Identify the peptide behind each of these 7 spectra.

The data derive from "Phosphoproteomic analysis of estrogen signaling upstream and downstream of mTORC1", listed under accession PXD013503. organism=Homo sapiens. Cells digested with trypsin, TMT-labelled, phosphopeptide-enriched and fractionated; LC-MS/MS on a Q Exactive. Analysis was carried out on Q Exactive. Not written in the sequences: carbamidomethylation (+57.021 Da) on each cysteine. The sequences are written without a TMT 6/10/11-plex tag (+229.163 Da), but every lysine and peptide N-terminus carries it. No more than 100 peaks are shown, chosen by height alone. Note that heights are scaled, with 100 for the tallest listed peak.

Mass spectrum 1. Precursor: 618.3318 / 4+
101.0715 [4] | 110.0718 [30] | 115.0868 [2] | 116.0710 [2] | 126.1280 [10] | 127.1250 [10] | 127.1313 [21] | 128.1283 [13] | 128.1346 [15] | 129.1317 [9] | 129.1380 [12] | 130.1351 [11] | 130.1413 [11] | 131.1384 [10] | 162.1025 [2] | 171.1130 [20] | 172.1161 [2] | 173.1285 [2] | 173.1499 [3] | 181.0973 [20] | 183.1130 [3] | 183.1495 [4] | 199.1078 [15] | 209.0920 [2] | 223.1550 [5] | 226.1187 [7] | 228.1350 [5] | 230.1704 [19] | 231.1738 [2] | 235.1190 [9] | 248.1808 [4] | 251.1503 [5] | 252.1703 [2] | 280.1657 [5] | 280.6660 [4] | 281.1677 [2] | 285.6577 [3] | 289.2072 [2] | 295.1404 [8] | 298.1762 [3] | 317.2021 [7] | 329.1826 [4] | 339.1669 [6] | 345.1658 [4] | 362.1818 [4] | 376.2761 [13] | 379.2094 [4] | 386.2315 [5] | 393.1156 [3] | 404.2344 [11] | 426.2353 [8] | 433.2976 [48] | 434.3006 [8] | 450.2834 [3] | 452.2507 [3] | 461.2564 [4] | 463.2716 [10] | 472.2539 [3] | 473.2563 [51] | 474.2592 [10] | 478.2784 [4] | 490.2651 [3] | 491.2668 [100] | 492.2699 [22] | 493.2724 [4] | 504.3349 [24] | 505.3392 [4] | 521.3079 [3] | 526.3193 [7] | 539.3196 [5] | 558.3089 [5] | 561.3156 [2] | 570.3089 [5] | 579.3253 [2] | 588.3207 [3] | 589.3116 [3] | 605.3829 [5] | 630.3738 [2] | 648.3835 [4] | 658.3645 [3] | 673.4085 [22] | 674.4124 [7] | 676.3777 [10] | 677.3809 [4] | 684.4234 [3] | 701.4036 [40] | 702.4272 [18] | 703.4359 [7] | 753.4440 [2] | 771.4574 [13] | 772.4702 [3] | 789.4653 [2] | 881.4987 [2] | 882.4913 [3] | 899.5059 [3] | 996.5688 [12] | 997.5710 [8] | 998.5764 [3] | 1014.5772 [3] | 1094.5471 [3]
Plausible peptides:
* SSSPLPTVQLHPQS(+79.97)PTAGK, 99%
Peak annotations: [(376.2761, "y1"), (433.2976, "y2"), (504.3349, "y3"), (605.3829, "y4"), (1094.5471, "y8"), (317.2021, "b1"), (404.2344, "b2"), (491.2668, "b3"), (588.3207, "b4"), (701.4036, "b5"), (899.5059, "b7"), (684.4234, "y5-H2O"), (771.4574, "y6-H3PO4"), (996.5688, "y8-H3PO4"), (473.2563, "b3-H2O"), (570.3089, "b4-H2O"), (881.4987, "b7-H2O"), (289.2072, "a1"), (463.2716, "a3"), (673.4085, "a5"), (171.1130, "internal PT-CO"), (181.0973, "internal PT-H2O"), (199.1078, "internal PT"), (223.1550, "internal LH-CO"), (226.1187, "internal PQ"), (228.1350, "internal VQ"), (235.1190, "internal HP"), (251.1503, "internal LH"), (280.1657, "internal SPL-H2O"), (298.1762, "internal SPL"), (329.1826, "internal TVQ"), (379.2094, "internal QLH"), (393.1156, "internal PQS(+79.97)"), (426.2353, "internal PTVQ"), (478.2784, "internal VQLH"), (539.3196, "internal PTVQL"), (676.3777, "internal PTVQLH"), (101.0715, "immonium Q"), (110.0718, "immonium H"), (230.1704, "cleaved tag"), (126.1280, "reporter"), (127.1250, "reporter"), (127.1313, "reporter"), (128.1283, "reporter"), (128.1346, "reporter"), (129.1317, "reporter"), (129.1380, "reporter"), (130.1351, "reporter"), (130.1413, "reporter"), (131.1384, "reporter"), (172.1161, "internal PT-CO isotope"), (231.1738, "cleaved tag isotope"), (281.1677, "internal SPL-H2O isotope"), (434.3006, "y2 isotope"), (474.2592, "b3-H2O isotope"), (492.2699, "b3 isotope"), (493.2724, "b3 2nd isotope"), (505.3392, "y3 isotope"), (674.4124, "a5 isotope"), (677.3809, "internal PTVQLH isotope"), (772.4702, "y6-H3PO4 isotope"), (997.5710, "y8-H3PO4 isotope"), (998.5764, "y8-H3PO4 2nd isotope")]

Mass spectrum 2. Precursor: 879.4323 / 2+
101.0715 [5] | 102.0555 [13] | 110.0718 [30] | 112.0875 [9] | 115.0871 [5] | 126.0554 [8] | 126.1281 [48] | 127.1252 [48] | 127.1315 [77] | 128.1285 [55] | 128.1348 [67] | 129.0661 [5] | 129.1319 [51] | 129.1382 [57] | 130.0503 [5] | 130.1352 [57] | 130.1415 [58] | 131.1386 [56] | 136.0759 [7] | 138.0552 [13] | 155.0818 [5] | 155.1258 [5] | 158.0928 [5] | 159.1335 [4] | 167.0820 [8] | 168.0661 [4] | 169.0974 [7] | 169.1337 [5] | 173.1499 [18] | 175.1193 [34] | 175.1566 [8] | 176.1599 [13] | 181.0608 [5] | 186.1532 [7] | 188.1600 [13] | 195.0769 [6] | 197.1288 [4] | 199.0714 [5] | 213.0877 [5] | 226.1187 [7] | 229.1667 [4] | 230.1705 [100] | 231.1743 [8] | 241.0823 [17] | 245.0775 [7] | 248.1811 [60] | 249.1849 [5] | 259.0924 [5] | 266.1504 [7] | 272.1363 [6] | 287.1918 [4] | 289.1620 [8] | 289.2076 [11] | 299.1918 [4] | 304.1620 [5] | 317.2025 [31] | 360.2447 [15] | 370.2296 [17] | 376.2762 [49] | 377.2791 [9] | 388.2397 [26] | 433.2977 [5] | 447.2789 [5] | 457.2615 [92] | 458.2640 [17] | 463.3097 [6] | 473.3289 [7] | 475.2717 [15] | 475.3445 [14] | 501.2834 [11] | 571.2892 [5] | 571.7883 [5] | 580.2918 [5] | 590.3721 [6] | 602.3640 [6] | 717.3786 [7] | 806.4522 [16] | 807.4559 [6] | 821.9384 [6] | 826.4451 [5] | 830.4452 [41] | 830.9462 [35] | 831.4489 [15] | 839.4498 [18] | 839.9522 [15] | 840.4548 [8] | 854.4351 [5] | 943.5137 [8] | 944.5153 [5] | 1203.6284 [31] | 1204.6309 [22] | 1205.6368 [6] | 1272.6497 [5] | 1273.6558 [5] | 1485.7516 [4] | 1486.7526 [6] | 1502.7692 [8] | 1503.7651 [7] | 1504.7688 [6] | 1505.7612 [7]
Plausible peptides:
* SAS(+79.97)PYHGFTIVNR, 90%
* S(+79.97)ASPYHGFTIVNR, 10%
The doubt is over which residue is modified.
Peak annotations for the first candidate: [(175.1193, "y1"), (289.1620, "y2"), (602.3640, "y5"), (806.4522, "y7"), (943.5137, "y8"), (1203.6284, "y10"), (317.2025, "b1"), (388.2397, "b2"), (158.0928, "y1-NH3"), (272.1363, "y2-NH3"), (370.2296, "b2-H2O"), (457.2615, "b3-H3PO4"), (717.3786, "b5-H3PO4"), (854.4351, "b6-H3PO4"), (580.2918, "b9-H3PO4++"), (1272.6497, "b10-H3PO4"), (289.2076, "a1"), (360.2447, "a2"), (830.4452, "p-H3PO4++"), (110.0718, "immonium H"), (112.0875, "immonium R-NH3"), (136.0759, "immonium Y"), (230.1705, "cleaved tag"), (126.1281, "reporter"), (127.1252, "reporter"), (127.1315, "reporter"), (128.1285, "reporter"), (128.1348, "reporter"), (129.1319, "reporter"), (129.1382, "reporter"), (130.1352, "reporter"), (130.1415, "reporter"), (131.1386, "reporter"), (231.1743, "cleaved tag isotope"), (458.2640, "b3-H3PO4 isotope"), (807.4559, "y7 isotope"), (830.9462, "p-H3PO4++ isotope"), (831.4489, "p-H3PO4++ 2nd isotope"), (944.5153, "y8 isotope"), (1204.6309, "y10 isotope"), (1205.6368, "y10 2nd isotope"), (1273.6558, "b10-H3PO4 isotope")]

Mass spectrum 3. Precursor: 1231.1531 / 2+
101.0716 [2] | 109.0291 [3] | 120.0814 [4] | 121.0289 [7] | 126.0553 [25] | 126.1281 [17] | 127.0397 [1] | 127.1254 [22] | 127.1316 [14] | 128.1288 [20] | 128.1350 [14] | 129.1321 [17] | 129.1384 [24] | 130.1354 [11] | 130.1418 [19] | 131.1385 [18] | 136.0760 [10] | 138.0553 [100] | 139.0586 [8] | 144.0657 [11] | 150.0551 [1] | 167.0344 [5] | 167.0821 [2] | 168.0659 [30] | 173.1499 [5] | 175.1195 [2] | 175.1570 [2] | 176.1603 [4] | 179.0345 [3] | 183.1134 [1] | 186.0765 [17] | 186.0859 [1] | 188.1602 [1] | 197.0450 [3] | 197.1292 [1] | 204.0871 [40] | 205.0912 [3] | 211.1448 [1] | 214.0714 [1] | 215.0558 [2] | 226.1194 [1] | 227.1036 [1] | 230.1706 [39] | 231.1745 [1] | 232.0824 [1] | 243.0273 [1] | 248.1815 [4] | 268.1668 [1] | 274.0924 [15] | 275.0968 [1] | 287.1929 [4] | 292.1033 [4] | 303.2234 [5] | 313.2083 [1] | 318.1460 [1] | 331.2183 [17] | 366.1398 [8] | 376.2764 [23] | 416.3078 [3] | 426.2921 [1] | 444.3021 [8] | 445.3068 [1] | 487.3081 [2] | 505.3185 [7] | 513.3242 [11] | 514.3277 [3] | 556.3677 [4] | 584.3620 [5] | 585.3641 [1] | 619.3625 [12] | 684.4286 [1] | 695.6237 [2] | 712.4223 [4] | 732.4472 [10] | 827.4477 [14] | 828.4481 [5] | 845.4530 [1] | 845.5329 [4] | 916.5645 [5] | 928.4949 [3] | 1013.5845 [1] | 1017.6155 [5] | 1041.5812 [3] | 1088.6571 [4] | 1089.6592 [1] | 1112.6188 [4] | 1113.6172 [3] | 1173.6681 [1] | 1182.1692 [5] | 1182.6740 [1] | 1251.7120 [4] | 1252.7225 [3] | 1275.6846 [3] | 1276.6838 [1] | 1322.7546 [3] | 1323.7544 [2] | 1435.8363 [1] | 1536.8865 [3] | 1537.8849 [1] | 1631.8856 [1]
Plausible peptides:
* TIS(+79.97)AQDTLAYATALLNEK, 98%
Peak annotations: [(376.2764, "y1"), (505.3185, "y2"), (619.3625, "y3"), (732.4472, "y4"), (845.5329, "y5"), (916.5645, "y6"), (1017.6155, "y7"), (1088.6571, "y8"), (1251.7120, "y9"), (1322.7546, "y10"), (1435.8363, "y11"), (1536.8865, "y12"), (331.2183, "b1"), (444.3021, "b2"), (487.3081, "y2-H2O"), (426.2921, "b2-H2O"), (513.3242, "b3-H3PO4"), (584.3620, "b4-H3PO4"), (712.4223, "b5-H3PO4"), (827.4477, "b6-H3PO4"), (928.4949, "b7-H3PO4"), (1041.5812, "b8-H3PO4"), (1112.6188, "b9-H3PO4"), (1275.6846, "b10-H3PO4"), (1631.8856, "b14-H3PO4"), (303.2234, "a1"), (416.3078, "a2"), (1182.1692, "p-H3PO4++"), (101.0716, "immonium Q"), (136.0760, "immonium Y"), (230.1706, "cleaved tag"), (126.1281, "reporter"), (127.1254, "reporter"), (127.1316, "reporter"), (128.1288, "reporter"), (128.1350, "reporter"), (129.1321, "reporter"), (129.1384, "reporter"), (130.1354, "reporter"), (130.1418, "reporter"), (131.1385, "reporter"), (231.1745, "cleaved tag isotope"), (445.3068, "b2 isotope"), (514.3277, "b3-H3PO4 isotope"), (585.3641, "b4-H3PO4 isotope"), (828.4481, "b6-H3PO4 isotope"), (1089.6592, "y8 isotope"), (1113.6172, "b9-H3PO4 isotope"), (1182.6740, "p-H3PO4++ isotope"), (1252.7225, "y9 isotope"), (1276.6838, "b10-H3PO4 isotope"), (1323.7544, "y10 isotope"), (1537.8849, "y12 isotope")]

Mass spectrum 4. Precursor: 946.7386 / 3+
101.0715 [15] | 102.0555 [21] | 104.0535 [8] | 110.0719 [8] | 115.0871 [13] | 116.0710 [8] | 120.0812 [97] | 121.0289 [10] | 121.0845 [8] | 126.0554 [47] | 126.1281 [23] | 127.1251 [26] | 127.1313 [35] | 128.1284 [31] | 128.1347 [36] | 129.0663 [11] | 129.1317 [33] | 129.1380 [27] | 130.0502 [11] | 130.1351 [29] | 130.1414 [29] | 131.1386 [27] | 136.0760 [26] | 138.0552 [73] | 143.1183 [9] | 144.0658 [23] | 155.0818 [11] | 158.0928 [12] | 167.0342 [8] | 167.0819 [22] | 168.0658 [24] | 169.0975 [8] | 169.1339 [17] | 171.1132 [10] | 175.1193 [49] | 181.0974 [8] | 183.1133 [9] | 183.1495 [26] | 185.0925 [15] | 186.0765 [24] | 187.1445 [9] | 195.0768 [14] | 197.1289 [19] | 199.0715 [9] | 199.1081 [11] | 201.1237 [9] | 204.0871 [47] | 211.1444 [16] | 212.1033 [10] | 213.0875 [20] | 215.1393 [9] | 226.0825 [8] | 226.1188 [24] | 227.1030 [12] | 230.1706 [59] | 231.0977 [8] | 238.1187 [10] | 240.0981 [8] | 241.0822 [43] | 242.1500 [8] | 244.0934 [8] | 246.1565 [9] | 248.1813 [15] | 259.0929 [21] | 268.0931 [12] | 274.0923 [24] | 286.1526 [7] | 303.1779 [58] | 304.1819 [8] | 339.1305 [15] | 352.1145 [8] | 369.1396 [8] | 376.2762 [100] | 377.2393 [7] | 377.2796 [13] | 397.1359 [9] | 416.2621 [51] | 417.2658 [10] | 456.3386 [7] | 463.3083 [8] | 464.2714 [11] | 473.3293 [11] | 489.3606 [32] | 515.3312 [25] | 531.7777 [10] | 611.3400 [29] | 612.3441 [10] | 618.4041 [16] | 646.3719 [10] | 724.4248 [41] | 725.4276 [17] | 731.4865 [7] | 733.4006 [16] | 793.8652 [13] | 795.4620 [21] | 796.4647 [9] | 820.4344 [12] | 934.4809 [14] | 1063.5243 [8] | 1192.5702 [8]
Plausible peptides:
* FSFLAS(+79.97)DT(+79.97)EEEEENSSMVLGAR at M+1, 90%
Peak annotations: [(175.1193, "y1"), (246.1565, "y2"), (303.1779, "y3"), (416.2621, "y4"), (515.3312, "y5"), (646.3719, "y6"), (733.4006, "y7"), (820.4344, "y8"), (934.4809, "y9"), (1063.5243, "y10"), (1192.5702, "y11"), (377.2393, "b1"), (464.2714, "b2"), (611.3400, "b3"), (724.4248, "b4"), (795.4620, "b5"), (158.0928, "y1-NH3"), (286.1526, "y3-NH3"), (242.1500, "internal LGA"), (102.0555, "immonium E"), (104.0535, "immonium M"), (120.0812, "immonium F"), (230.1706, "cleaved tag"), (126.1281, "reporter"), (127.1251, "reporter"), (127.1313, "reporter"), (128.1284, "reporter"), (128.1347, "reporter"), (129.1317, "reporter"), (129.1380, "reporter"), (130.1351, "reporter"), (130.1414, "reporter"), (131.1386, "reporter"), (121.0845, "immonium F isotope"), (304.1819, "y3 isotope"), (417.2658, "y4 isotope"), (612.3441, "b3 isotope"), (725.4276, "b4 isotope"), (796.4647, "b5 isotope")]

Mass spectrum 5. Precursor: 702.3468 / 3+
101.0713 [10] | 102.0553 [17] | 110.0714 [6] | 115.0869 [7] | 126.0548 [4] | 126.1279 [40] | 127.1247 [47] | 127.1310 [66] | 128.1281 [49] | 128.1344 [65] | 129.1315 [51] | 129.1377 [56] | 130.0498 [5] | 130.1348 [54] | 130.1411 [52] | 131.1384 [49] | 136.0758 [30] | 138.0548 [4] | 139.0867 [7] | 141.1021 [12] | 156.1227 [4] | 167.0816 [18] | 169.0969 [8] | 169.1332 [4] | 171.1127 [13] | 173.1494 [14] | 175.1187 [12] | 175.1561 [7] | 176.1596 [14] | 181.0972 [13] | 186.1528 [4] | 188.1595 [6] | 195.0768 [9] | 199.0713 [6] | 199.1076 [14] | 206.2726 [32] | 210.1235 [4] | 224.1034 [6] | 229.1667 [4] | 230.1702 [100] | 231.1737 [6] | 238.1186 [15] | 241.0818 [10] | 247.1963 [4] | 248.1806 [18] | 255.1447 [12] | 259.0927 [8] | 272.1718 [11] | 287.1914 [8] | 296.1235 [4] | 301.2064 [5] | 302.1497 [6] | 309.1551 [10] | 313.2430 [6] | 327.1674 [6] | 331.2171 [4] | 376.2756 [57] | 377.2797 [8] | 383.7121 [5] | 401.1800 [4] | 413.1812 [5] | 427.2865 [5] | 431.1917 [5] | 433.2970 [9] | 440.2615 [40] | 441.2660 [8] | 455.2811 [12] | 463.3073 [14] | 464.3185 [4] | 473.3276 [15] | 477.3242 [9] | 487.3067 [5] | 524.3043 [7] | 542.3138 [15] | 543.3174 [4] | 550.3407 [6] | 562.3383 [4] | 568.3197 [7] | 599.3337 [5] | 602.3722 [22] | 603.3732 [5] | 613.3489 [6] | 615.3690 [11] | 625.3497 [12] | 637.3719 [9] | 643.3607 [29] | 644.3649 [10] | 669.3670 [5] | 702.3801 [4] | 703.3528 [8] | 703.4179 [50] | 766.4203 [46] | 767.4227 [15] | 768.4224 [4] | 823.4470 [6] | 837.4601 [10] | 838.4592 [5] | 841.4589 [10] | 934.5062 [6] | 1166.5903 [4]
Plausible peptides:
* GPASTPTYS(+79.97)PAPTQPAPR, 98%
Peak annotations: [(175.1187, "y1"), (272.1718, "y2"), (440.2615, "y4"), (568.3197, "y5"), (669.3670, "y6"), (766.4203, "y7"), (383.7121, "y7++"), (837.4601, "y8"), (934.5062, "y9"), (287.1914, "b1"), (455.2811, "b3"), (542.3138, "b4"), (643.3607, "b5"), (841.4589, "b7"), (255.1447, "y2-NH3"), (1166.5903, "y11-H3PO4"), (524.3043, "b4-H2O"), (625.3497, "b5-H2O"), (823.4470, "b7-H2O"), (427.2865, "a3"), (615.3690, "a5"), (309.1551, "internal PTQ-H2O"), (327.1674, "internal PTQ"), (101.0713, "immonium Q"), (136.0758, "immonium Y"), (230.1702, "cleaved tag"), (126.1279, "reporter"), (127.1247, "reporter"), (127.1310, "reporter"), (128.1281, "reporter"), (128.1344, "reporter"), (129.1315, "reporter"), (129.1377, "reporter"), (130.1348, "reporter"), (130.1411, "reporter"), (131.1384, "reporter"), (231.1737, "cleaved tag isotope"), (441.2660, "y4 isotope"), (543.3174, "b4 isotope"), (644.3649, "b5 isotope"), (767.4227, "y7 isotope"), (768.4224, "y7 2nd isotope"), (838.4592, "y8 isotope")]

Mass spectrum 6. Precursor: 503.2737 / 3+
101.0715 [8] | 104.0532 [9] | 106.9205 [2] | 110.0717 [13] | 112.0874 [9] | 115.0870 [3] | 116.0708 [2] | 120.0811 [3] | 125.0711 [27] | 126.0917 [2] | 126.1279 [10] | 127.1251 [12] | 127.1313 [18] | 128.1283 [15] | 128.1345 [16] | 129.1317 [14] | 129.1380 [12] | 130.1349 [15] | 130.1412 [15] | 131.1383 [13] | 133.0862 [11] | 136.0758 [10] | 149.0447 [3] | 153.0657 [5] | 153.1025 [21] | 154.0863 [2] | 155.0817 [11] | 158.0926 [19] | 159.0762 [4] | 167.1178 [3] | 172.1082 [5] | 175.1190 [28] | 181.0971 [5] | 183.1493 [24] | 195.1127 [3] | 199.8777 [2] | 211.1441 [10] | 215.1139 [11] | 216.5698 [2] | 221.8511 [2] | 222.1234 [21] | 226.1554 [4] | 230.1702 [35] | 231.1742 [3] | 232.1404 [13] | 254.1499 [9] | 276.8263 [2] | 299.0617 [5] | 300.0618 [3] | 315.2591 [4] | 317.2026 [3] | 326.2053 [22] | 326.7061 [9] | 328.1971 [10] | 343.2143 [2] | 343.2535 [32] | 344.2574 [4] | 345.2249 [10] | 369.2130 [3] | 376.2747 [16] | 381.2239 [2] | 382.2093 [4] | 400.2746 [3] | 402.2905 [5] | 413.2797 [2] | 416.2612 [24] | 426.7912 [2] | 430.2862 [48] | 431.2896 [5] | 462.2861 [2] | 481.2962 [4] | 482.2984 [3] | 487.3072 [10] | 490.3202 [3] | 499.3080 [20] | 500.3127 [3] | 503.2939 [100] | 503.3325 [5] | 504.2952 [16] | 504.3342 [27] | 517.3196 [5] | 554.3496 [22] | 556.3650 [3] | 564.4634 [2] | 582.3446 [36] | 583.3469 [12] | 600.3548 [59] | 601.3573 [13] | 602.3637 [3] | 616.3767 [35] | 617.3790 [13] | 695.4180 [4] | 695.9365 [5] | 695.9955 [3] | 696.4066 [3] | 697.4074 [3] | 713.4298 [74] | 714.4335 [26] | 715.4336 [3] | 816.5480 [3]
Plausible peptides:
* LSST(+79.97)PPLSALGR, 95%
Peak annotations: [(175.1190, "y1"), (232.1404, "y2"), (345.2249, "y3"), (416.2612, "y4"), (616.3767, "y6"), (713.4298, "y7"), (343.2535, "b1"), (430.2862, "b2"), (517.3196, "b3"), (158.0926, "y1-NH3"), (215.1139, "y2-NH3"), (328.1971, "y3-NH3"), (695.4180, "y7-H2O"), (696.4066, "y7-NH3"), (499.3080, "b3-H2O"), (600.3548, "b4-H3PO4"), (697.4074, "b5-H3PO4"), (315.2591, "a1"), (402.2905, "a2"), (159.0762, "internal SA"), (167.1178, "internal PP-CO"), (183.1493, "internal PL-CO"), (195.1127, "internal PP"), (211.1441, "internal PL"), (369.2130, "internal PLSA"), (482.2984, "internal PLSAL"), (112.0874, "immonium R-NH3"), (230.1702, "cleaved tag"), (126.1279, "reporter"), (127.1251, "reporter"), (127.1313, "reporter"), (128.1283, "reporter"), (128.1345, "reporter"), (129.1317, "reporter"), (129.1380, "reporter"), (130.1349, "reporter"), (130.1412, "reporter"), (131.1383, "reporter"), (231.1742, "cleaved tag isotope"), (344.2574, "b1 isotope"), (431.2896, "b2 isotope"), (500.3127, "b3-H2O isotope"), (601.3573, "b4-H3PO4 isotope"), (602.3637, "b4-H3PO4 2nd isotope"), (617.3790, "y6 isotope"), (714.4335, "y7 isotope"), (715.4336, "y7 2nd isotope")]

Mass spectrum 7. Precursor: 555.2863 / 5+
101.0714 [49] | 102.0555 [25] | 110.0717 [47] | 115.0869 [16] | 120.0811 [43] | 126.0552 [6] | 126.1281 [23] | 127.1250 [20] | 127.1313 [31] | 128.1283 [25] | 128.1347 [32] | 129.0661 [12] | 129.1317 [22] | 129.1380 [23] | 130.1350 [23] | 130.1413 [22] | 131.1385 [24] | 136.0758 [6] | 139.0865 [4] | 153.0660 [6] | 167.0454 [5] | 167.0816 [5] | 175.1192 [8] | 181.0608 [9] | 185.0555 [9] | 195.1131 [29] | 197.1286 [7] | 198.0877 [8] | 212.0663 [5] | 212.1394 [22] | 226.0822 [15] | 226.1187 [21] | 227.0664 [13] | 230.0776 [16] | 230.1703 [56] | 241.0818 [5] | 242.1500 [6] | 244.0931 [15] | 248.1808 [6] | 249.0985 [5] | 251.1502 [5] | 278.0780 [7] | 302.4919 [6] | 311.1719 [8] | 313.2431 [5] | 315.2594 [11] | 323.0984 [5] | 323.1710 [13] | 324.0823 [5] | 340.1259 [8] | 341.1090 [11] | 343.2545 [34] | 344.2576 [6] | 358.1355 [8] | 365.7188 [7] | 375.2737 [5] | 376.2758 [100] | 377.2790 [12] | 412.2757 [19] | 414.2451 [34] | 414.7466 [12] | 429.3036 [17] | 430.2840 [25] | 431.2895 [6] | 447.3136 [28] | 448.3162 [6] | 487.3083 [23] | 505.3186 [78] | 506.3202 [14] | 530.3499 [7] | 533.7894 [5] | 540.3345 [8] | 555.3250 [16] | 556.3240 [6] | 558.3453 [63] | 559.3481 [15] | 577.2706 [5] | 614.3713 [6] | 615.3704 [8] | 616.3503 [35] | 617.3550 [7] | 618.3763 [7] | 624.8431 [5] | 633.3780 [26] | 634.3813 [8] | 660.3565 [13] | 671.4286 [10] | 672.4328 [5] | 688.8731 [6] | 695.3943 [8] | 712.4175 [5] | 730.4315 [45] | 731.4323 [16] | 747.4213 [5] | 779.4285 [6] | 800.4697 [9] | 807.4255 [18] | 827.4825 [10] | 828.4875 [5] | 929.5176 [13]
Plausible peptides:
* LSQLEEHLS(+79.97)QLQDNPPQEK at M+1, 98%
Peak annotations: [(376.2758, "y1"), (505.3186, "y2"), (633.3780, "y3"), (730.4315, "y4"), (365.7188, "y4++"), (827.4825, "y5"), (414.2451, "y5++"), (343.2545, "b1"), (430.2840, "b2"), (558.3453, "b3"), (671.4286, "b4"), (800.4697, "b5"), (929.5176, "b6"), (533.7894, "b7++"), (487.3083, "y2-H2O"), (615.3704, "y3-H2O"), (616.3503, "y3-NH3"), (712.4175, "y4-H2O"), (412.2757, "b2-H2O"), (540.3345, "b3-H2O"), (624.8431, "b9-H3PO4++"), (688.8731, "b10-H3PO4++"), (315.2594, "a1"), (530.3499, "a3"), (195.1131, "internal PP"), (226.1187, "internal PQ"), (230.0776, "internal DN"), (242.1500, "internal QL"), (244.0931, "internal QD"), (251.1502, "internal HL"), (323.1710, "internal PPQ"), (358.1355, "internal QDN"), (101.0714, "immonium Q"), (102.0555, "immonium E"), (110.0717, "immonium H"), (230.1703, "cleaved tag"), (126.1281, "reporter"), (127.1250, "reporter"), (127.1313, "reporter"), (128.1283, "reporter"), (128.1347, "reporter"), (129.1317, "reporter"), (129.1380, "reporter"), (130.1350, "reporter"), (130.1413, "reporter"), (131.1385, "reporter"), (344.2576, "b1 isotope"), (377.2790, "y1 isotope"), (414.7466, "y5++ isotope"), (431.2895, "b2 isotope"), (506.3202, "y2 isotope"), (559.3481, "b3 isotope"), (617.3550, "y3-NH3 isotope"), (634.3813, "y3 isotope"), (672.4328, "b4 isotope"), (731.4323, "y4 isotope"), (828.4875, "y5 isotope")]